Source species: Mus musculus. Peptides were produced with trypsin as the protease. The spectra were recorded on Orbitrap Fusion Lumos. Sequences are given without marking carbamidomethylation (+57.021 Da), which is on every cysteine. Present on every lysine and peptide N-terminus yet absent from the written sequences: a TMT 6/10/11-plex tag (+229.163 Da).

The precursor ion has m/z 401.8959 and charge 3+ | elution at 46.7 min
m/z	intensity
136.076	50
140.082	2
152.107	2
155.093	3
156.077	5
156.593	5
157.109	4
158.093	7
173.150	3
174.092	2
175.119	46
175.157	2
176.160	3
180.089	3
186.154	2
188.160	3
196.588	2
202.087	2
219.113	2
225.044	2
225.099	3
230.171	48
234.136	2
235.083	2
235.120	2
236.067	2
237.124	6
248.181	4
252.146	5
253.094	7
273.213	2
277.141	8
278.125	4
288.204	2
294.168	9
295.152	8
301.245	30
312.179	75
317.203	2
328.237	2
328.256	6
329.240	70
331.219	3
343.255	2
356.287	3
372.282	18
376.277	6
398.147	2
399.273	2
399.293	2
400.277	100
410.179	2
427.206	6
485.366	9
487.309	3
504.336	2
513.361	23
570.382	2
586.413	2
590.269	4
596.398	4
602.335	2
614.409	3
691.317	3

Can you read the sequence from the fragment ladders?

The neutral mass is 1202.666 Da for the 3+ precursor at m/z 401.8959.

y ladder from the C-terminus, baseline water + proton = 19.018:
y1 175.119: +156.101 = R
y2 312.179: +137.060 = H
y3 427.206: +115.027 = D
y4 590.269: +163.063 = Y
y5 691.317: +101.048 = T
Beyond the last y ion, up to the whole peptide (MH+): 512.36 = an unassigned stretch

The b-ion series, read from the N-terminus, with a start of 1.007 (one proton):
b1 329.240: +328.233 = V with the terminal +229.16
b2 400.277: +71.037 = A
b3 513.361: +113.084 = L/I
b4 614.409: +101.048 = T

The matched peptide is VALTYDHR, calculated mass 1202.661 Da. The masses do not tell L from I, so that choice is not read from the ladders.

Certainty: confident, 99%
Peaks accounted for:
175.119,y1
312.179,y2
156.593,y2 2+
427.206,y3
590.269,y4
691.317,y5
329.240,b1
400.277,b2
513.361,b3
614.409,b4
157.109,y1-H2O
158.093,y1-NH3
294.168,y2-H2O
295.152,y2-NH3
410.179,y3-NH3
596.398,b4-H2O
301.245,a1
372.282,a2
485.366,a3
586.413,a4
602.335,p 2+
225.099,int(DH-CO)
253.094,int(DH)
136.076,Imm-Y
230.171,whole tag